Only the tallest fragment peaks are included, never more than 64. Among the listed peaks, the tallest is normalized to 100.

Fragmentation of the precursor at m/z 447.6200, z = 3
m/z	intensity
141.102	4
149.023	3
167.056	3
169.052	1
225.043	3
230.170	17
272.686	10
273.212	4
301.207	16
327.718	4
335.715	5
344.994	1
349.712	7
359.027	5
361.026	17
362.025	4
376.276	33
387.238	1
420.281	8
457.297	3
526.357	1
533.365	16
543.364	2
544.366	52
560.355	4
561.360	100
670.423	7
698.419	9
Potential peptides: {"(tmt)-AFLHVPAK(tmt)": "98%"}
Mods: a TMT 6/10/11-plex tag on the N-terminus and a TMT 6/10/11-plex tag on K8
Formula: C59[13C]8H107N13[15N]2O13
Theoretical neutral mass: 1339.8382 Da
Precursor error: -0.0 ppm
Bonds covered: 5 of 7
Source protein: Nidogen-1 (NID1, P14543)
Residues: 971-978
Organism: Homo sapiens
Interpreted peaks:
230.170  tag ion
272.686  y(3)^2
273.212  a(1)
301.207  b(1)
349.712  b(4)^2
376.276  y(1)
420.281  a(2)
526.357  y(3)-H2O
533.365  a(3)
544.366  y(3)
561.360  b(3)
670.423  a(4)
698.419  b(4)

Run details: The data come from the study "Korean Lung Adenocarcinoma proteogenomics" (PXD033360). Sample species: Homo sapiens. Experimental condition: material: lung tissue; clinical group: never-smoker lung adenocarcinoma without EGFR or ALK alteration; extract: tryptic peptides, high-pH reversed-phase fraction, global proteome; fraction: 3. The peptides result from digestion with trypsin. Acquired on Q Exactive with HCD.